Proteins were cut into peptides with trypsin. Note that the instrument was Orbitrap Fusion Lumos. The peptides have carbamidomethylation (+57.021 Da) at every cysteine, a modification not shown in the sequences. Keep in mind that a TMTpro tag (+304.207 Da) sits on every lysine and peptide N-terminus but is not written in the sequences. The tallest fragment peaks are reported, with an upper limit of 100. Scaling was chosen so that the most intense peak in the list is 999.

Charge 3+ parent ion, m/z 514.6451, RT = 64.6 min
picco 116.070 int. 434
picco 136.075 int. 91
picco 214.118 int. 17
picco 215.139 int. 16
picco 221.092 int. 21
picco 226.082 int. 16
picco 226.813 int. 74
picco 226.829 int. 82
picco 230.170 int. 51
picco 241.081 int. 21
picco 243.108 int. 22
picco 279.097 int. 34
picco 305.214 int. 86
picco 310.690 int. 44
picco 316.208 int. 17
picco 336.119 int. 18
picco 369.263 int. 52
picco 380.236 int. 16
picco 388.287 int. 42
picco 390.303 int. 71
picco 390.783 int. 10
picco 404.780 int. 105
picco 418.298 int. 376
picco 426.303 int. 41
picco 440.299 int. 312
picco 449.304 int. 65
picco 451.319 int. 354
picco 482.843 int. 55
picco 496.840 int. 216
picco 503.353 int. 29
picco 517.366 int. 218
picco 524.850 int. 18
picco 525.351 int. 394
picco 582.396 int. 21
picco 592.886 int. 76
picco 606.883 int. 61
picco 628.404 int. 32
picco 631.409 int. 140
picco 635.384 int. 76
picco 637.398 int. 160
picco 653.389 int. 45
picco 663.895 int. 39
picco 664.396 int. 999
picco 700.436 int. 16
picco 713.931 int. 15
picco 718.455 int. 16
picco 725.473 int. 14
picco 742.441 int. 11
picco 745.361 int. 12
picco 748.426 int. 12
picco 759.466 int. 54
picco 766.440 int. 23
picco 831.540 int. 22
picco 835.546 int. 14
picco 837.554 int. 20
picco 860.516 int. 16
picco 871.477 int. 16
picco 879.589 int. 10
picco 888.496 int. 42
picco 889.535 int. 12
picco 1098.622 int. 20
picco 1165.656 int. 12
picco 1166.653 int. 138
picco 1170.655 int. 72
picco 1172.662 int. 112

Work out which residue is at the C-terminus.
Proline, i.e. P.

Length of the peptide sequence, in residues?
A total of 9 residues.

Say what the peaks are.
{"664.396": "b7(2+)", "116.070": "y1", "525.351": "b5(2+)", "440.299": "b3(2+)", "496.840": "b4(2+)", "404.780": "b2(2+)", "136.075": "imm. Y", "305.214": "cleaved tag", "606.883": "b6(2+)", "369.263": "b1(2+)", "279.097": "int. YD", "221.092": "int. GY", "336.119": "int. GYD", "215.139": "y2", "713.931": "b8(2+)", "879.589": "b3"}

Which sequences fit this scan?
KAALGYDVP (confident)

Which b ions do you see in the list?
b1, b2, b3, b4, b5, b6, b7 and b8.

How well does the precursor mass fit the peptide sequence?
Since the calculated m/z is 514.6443, the error works out to +1.6 ppm.

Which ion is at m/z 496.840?
The m/z 496.840 peak is b4(2+), meaning the first 4 residues (KAAL), charge 2+.

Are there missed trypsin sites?
Missed cleavages: 1; C-terminal to K1.